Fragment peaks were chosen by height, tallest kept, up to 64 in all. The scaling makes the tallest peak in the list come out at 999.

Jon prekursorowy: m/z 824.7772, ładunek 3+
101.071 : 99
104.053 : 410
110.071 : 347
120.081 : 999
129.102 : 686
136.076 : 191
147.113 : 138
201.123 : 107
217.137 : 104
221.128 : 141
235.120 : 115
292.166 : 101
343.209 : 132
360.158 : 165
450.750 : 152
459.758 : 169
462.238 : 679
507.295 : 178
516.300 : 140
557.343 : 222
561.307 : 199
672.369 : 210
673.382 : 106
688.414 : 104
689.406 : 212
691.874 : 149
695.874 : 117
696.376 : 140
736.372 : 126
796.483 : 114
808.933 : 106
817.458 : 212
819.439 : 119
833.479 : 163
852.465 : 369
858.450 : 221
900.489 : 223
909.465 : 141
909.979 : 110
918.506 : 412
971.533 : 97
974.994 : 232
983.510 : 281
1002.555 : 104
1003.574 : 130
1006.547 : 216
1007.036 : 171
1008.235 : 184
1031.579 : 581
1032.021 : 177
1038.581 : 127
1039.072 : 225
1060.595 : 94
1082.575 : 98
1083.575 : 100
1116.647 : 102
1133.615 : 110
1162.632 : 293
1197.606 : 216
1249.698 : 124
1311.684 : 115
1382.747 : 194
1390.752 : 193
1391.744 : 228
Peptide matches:
* ALRSIFETLMLDVMYKVPSMK - 99%
PTMs: none; Molecular formula: C112H186N26O30S3; Mass error: +4.3 ppm; Matched intensity: 63%; Bond coverage: 13 of 20; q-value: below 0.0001; Protein match: ATP-dependent Clp protease ATP-binding subunit ClpX (clpX, B2UQZ1); Protein's organism: Akkermansia muciniphila; Observed mass: 2471.310 Da; Stretches of unproven order: A1-F6, P18-M20
Ions assigned: 104.05 is imm(M), 120.08 is imm(F), 129.10 is y1-H2O, 136.08 is imm(Y), 147.11 is y1, 201.12 is int. SI, 292.17 is int. YK, 360.16 is int. MLD, 450.75 is b8-H2O++, 459.76 is b8++, 462.24 is y4, 507.30 is b9-H2O++, 516.30 is b9++, 561.31 is y5, 672.37 is y6-NH3, 688.41 is b6, 689.41 is y6, 695.87 is b12++, 696.38 is b12++ isotope, 817.46 is b7, 852.47 is y7, 900.49 is b8-H2O, 918.51 is b8, 983.51 is y8, 1031.58 is b9, 1082.58 is y9, 1083.58 is y9 isotope, 1162.63 is b10, 1197.61 is y10, 1390.75 is b12, 1391.74 is b12 isotope

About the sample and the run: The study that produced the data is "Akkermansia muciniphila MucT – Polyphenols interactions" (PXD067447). Origin (species): Akkermansia muciniphila ATCC BAA-835. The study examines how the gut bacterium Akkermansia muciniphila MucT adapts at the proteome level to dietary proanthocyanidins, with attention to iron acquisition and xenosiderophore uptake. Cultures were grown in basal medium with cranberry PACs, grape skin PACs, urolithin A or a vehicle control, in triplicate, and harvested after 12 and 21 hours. Sample details: strain: MucT (ATCC BAA-835); material: cells; medium: basal medium; treatment: vehicle control; time: 12 h. Protease used: trypsin. Recorded with HCD fragmentation (instrument: Orbitrap Exploris 480).